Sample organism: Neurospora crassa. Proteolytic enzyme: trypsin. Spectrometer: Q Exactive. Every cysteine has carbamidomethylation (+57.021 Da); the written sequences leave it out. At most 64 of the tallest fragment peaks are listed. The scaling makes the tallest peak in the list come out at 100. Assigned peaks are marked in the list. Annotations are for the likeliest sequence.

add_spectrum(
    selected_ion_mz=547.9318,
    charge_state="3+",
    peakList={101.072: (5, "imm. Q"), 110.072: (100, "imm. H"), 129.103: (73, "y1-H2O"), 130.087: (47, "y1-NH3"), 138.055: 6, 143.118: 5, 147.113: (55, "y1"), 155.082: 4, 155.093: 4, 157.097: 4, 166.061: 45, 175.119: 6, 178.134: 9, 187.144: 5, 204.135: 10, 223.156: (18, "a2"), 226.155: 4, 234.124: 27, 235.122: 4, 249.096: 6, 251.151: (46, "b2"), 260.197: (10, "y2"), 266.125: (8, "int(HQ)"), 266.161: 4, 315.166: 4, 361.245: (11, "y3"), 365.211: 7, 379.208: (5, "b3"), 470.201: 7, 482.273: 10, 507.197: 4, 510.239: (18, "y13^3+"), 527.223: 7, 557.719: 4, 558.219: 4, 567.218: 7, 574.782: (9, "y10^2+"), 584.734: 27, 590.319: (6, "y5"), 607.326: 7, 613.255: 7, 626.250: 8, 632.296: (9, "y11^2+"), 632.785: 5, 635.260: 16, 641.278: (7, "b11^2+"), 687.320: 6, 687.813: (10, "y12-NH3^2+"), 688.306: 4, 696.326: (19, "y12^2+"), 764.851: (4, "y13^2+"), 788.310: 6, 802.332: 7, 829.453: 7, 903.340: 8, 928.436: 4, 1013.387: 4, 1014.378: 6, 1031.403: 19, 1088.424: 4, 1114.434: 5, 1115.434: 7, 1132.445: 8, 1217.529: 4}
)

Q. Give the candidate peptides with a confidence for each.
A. IHQDTERGDNDTIK
How sure: very strong